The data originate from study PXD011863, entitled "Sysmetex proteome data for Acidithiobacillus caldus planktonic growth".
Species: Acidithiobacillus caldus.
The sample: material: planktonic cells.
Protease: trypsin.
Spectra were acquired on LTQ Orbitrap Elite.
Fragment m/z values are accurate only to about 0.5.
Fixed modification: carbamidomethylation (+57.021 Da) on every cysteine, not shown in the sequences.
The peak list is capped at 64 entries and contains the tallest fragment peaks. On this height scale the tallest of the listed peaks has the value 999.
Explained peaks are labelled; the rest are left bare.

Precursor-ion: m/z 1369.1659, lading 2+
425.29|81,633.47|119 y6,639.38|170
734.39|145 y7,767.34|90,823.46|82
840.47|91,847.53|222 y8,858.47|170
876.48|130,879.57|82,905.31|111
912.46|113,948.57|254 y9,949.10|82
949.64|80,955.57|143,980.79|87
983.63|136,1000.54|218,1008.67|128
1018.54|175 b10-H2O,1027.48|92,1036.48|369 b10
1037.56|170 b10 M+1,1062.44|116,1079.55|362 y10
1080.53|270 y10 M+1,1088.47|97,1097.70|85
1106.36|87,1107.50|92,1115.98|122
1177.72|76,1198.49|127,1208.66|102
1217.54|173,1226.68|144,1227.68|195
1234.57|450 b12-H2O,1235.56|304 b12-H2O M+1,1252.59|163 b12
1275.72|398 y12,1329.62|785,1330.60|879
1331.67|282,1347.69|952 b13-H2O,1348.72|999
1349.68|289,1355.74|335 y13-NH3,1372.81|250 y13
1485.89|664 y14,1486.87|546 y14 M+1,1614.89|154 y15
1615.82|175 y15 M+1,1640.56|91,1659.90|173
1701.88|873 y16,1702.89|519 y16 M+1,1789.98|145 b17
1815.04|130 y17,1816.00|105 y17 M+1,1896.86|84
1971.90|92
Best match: STATESMTNLSELPPVMTLTTNAAEK (90%)
Modified residues: none | Monoisotopic mass: 2736.3198 Da | Precursor mass error: -0.9 ppm | Explained intensity: 53% | Organism: Acidithiobacillus caldus | Neutral mass: 2736.317 Da | Order taken from the database: S1-N9, P15-V16, T21-K26